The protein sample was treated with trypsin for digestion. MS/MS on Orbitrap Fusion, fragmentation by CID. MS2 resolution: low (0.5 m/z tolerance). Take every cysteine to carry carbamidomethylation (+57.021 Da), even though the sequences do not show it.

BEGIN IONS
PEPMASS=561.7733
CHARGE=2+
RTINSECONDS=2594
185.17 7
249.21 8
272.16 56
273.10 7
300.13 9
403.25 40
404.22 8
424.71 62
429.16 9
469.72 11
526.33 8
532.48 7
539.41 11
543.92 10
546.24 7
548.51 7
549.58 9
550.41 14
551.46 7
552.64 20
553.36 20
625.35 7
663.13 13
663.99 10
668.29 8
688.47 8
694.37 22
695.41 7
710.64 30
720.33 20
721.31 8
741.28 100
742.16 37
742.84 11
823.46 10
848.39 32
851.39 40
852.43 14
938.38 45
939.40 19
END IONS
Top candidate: ALDEQYMPR
Match confidence: confident
Formula: C48H75N13O16S; Explained intensity: 46%; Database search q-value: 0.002
Annotated peaks:
y(3)	403.25
y(5)	694.37
y(6)	823.46
y(7)	938.38
y(7)^2	469.72
y(8)^2	526.33
b(2)	185.17
b(3)	300.13
b(4)	429.16
b(6)	720.33
b(7)	851.39
y(2) or a(3)	272.16
p-H2O^2	552.64
y(3) M+1	404.22
y(5) M+1	695.41
b(6) M+1	721.31
b(7) M+1	852.43
y(7) M+1	939.40